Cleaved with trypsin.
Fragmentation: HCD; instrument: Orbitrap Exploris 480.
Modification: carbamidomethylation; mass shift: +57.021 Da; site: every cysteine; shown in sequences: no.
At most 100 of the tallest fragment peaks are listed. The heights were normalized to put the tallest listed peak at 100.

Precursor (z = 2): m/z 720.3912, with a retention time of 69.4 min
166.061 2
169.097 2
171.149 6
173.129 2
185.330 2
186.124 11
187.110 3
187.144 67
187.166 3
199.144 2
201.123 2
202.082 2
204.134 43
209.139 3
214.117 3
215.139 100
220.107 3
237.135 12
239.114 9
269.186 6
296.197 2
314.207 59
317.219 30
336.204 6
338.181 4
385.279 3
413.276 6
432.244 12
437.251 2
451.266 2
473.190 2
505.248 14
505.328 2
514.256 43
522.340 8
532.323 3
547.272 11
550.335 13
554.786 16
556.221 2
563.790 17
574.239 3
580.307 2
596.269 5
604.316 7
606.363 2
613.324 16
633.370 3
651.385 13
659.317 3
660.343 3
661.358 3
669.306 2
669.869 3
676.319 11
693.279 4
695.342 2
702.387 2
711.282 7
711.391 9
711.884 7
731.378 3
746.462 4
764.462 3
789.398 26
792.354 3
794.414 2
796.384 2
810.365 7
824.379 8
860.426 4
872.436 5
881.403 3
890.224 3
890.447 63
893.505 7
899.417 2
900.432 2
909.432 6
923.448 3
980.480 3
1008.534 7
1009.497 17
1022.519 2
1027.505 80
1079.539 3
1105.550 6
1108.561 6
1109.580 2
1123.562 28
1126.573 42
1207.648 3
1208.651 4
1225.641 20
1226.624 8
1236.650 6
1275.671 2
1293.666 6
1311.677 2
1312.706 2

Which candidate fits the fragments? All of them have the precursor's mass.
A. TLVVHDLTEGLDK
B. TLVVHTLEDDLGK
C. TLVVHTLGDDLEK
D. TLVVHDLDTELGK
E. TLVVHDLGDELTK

B, which is TLVVHTLEDDLGK.

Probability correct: 0.99
Marked peaks:
mz,ion
171.149,internal VV-CO
186.124,y2-H2O
187.110,y2-NH3
187.144,a2
199.144,internal VV
204.134,y2
209.139,internal VH-CO
215.139,b2
237.135,internal VH
239.114,internal HT
296.197,b3-H2O
314.207,b3
317.219,y3
336.204,internal VVH
338.181,internal VHT
385.279,a4
413.276,b4
432.244,y4
437.251,internal VVHT
451.266,internal VHTL
473.190,internal LEDD
505.248,y9-H2O²⁺
514.256,y9²⁺
522.340,a5
532.323,b5-H2O
547.272,y5
550.335,b5
554.786,y10-H2O²⁺
563.790,y10²⁺
604.316,y11-H2O²⁺
613.324,y11²⁺
633.370,b6-H2O
651.385,b6
661.358,y12-NH3²⁺
669.869,y12²⁺
676.319,y6
711.391,precursor-H2O²⁺
711.884,precursor-NH3²⁺
746.462,b7-H2O
764.462,b7
789.398,y7
872.436,y8-H2O
890.447,y8
893.505,b8
1008.534,b9
1009.497,y9-H2O
1027.505,y9
1105.550,b10-H2O
1108.561,y10-H2O
1123.562,b10
1126.573,y10
1208.651,a11
1225.641,y11
1236.650,b11
1293.666,b12